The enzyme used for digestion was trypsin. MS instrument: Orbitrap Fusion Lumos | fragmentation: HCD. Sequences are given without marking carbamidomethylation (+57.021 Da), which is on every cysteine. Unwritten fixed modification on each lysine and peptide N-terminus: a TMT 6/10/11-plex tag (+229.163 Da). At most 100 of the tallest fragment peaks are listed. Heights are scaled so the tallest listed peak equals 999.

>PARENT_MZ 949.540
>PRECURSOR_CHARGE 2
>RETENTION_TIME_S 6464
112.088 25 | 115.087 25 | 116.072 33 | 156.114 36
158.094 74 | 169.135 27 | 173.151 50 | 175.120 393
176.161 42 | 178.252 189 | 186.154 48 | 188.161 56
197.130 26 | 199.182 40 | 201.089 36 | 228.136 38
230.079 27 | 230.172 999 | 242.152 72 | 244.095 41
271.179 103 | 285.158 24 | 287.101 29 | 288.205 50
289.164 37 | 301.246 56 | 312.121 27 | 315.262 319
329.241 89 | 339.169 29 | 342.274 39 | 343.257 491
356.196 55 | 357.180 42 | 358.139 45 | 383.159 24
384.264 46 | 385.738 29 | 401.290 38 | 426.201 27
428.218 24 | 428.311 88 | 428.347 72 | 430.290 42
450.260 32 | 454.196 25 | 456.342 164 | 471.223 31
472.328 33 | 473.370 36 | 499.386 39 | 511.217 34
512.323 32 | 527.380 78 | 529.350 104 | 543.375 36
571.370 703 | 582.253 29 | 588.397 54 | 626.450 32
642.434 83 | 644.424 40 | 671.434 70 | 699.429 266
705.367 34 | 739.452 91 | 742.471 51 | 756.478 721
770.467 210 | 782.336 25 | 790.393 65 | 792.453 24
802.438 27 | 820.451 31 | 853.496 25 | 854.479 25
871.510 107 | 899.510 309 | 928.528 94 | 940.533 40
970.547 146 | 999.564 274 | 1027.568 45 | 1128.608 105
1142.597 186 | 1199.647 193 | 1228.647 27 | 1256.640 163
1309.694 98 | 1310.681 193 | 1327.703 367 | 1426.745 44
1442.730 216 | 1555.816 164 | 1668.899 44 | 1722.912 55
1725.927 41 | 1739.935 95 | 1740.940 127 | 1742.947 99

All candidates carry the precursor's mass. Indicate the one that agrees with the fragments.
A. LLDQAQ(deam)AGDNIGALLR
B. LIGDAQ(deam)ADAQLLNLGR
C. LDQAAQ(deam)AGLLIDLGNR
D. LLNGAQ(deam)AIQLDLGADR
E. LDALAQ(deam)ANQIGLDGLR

A: LLDQAQ(deam)AGDNIGALLR. Matching b and y ions: 26 for A, 9 for B, 4 for C, 5 for D and 7 for E.

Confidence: 0.99
Explained peaks:
- 230.172: intact tag
- 756.478: y7
- 571.370: b3
- 343.257: b1
- 175.120: y1
- 1327.703: y13
- 315.262: a1
- 899.510: b6
- 999.564: y10
- 699.429: b4
- 1442.730: y14
- 770.467: b5
- 1310.681: y13-17
- 1199.647: y12
- 1142.597: b9
- 456.342: b2
- 1555.816: y15
- 1256.640: b10
- 970.547: b7
- 871.510: y8
- 1128.608: y11
- 529.350: y5
- 271.179: y2-17
- 1309.694: y13-18
- 928.528: y9
- 739.452: y7-17
- 642.434: y6
- 158.094: y1-17
- 428.347: a2
- 242.152: IGA internal
- 671.434: a4
- 356.196: NIGA internal
- 742.471: a5
- 288.205: y2
- 384.264: y3-17
- 1027.568: b8
- 358.139: AGDN internal
- 1426.745: b12
- 357.180: LDQ internal
- 244.095: DQ internal
- 940.533: p-18^2
- 401.290: y3
- 228.136: NI internal
- 201.089: AQ(deam) internal
- 543.375: a3
- 472.328: y4
- 512.323: y5-17
- 287.101: GDN internal
- 1228.647: a10
- 230.079: DN internal
- 854.479: y8-17
- 112.088: immonium R-17
- 853.496: y8-18
- 428.218: LDQA internal
- 285.158: NIG internal